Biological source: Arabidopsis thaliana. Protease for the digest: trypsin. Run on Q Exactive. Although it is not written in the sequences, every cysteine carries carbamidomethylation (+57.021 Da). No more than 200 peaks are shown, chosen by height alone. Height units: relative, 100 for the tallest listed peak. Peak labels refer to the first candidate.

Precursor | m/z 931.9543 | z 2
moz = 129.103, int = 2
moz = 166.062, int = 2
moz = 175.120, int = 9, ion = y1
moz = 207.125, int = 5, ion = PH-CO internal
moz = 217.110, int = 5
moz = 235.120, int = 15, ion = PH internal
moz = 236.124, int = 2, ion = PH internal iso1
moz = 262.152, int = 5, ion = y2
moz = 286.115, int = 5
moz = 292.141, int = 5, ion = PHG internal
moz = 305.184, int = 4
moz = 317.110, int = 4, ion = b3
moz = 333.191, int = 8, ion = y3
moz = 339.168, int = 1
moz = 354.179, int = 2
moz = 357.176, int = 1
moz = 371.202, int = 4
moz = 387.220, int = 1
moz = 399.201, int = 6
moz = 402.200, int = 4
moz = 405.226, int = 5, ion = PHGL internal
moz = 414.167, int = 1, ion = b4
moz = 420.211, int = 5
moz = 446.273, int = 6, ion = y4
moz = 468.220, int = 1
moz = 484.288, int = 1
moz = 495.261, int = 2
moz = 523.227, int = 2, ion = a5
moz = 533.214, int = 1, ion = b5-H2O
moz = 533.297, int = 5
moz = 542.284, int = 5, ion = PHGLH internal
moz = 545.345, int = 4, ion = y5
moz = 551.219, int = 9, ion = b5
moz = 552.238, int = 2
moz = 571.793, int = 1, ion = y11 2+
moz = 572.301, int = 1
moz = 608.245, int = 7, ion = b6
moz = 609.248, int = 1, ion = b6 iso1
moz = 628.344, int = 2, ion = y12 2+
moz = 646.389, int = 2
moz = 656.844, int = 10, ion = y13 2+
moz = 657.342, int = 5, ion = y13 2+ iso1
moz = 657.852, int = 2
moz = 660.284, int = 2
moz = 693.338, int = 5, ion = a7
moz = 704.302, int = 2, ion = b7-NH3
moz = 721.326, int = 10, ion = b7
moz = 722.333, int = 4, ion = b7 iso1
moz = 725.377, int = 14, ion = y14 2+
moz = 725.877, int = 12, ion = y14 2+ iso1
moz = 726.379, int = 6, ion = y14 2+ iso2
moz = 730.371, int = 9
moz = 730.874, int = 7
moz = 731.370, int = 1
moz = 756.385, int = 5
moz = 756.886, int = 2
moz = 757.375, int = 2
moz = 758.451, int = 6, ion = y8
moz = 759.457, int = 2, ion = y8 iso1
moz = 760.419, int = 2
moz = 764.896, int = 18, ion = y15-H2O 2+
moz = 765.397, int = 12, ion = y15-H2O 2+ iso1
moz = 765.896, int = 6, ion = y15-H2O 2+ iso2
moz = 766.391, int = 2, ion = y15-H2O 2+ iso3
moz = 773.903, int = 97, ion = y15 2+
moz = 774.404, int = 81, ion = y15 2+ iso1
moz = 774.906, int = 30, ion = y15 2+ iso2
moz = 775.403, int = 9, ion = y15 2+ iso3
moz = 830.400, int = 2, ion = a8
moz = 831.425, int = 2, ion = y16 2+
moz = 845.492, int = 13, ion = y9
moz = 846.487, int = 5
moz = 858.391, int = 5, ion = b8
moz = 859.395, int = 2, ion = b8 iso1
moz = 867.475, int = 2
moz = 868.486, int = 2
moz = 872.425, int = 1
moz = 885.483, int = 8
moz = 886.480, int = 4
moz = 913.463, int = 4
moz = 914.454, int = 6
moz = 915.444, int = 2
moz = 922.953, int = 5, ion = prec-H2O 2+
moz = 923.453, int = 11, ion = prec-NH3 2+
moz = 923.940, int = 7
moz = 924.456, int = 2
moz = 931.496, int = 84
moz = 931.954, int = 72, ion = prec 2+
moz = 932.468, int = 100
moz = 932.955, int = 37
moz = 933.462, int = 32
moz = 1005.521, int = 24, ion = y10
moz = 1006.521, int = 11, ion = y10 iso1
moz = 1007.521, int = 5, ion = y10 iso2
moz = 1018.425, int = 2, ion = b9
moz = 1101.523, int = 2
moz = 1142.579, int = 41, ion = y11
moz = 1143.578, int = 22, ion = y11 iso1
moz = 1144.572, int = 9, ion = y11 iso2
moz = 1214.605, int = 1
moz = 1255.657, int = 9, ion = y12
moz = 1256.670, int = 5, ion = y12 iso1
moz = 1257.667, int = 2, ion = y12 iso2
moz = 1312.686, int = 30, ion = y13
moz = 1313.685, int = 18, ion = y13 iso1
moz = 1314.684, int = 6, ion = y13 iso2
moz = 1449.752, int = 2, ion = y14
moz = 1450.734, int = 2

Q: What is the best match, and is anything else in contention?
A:
- SNDPHGLHCSGGVVLASR: 99%

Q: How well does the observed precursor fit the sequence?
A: theoretical_mz=931.9499; error=+4.7 ppm.

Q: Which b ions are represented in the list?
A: b3, b4, b5, b6, b7, b8 and b9.

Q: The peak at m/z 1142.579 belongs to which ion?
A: m/z 1142.579 is due to y11, that is, the last 11 residues (HCSGGVVLASR), charge 1+.